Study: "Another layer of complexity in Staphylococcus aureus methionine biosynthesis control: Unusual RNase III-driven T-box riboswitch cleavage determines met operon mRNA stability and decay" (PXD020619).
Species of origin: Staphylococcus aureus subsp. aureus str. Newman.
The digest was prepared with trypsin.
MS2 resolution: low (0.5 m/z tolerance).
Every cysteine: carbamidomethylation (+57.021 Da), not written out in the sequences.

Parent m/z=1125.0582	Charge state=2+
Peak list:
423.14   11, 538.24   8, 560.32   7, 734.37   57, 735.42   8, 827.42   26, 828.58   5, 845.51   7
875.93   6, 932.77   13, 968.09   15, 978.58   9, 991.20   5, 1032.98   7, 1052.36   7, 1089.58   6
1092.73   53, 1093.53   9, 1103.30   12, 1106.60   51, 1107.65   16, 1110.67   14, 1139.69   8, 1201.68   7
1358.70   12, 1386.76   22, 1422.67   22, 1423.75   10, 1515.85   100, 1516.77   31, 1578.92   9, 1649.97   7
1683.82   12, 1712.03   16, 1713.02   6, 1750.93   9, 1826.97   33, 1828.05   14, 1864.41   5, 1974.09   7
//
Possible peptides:
#1 GQEALTARPGEYLEPVDFEK 0.99
Mods: none
Calculated mass: 2248.1012 Da
Cleavages seen: 14 of 19
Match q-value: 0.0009
Organism: Staphylococcus aureus
Observed mass: 2248.102 Da
Order taken from the database: G1-Q2, P9-E11, Y12-L13, P15-V16
Fragment annotation:
ion	m/z
y3	423.14
y4	538.24
y6	734.37
y6 M+1	735.42
b8	827.42
b8 M+1	828.58
y7-H2O	845.51
y15^2	875.93
y16^2	932.77
y17^2	968.09
b18-H2O^2	978.58
y18^2	1032.98
b19^2	1052.36
b11-H2O	1092.73
b11-H2O M+1	1093.53
b11	1110.67
y9	1139.69
a13	1358.70
b13	1386.76
y12	1422.67
y12 M+1	1423.75
b14	1515.85
b14 M+1	1516.77
y13	1578.92
y14	1649.97
a16	1683.82
b16	1712.03
b16 M+1	1713.02
y15	1750.93
b17	1826.97
b17 M+1	1828.05
b18	1974.09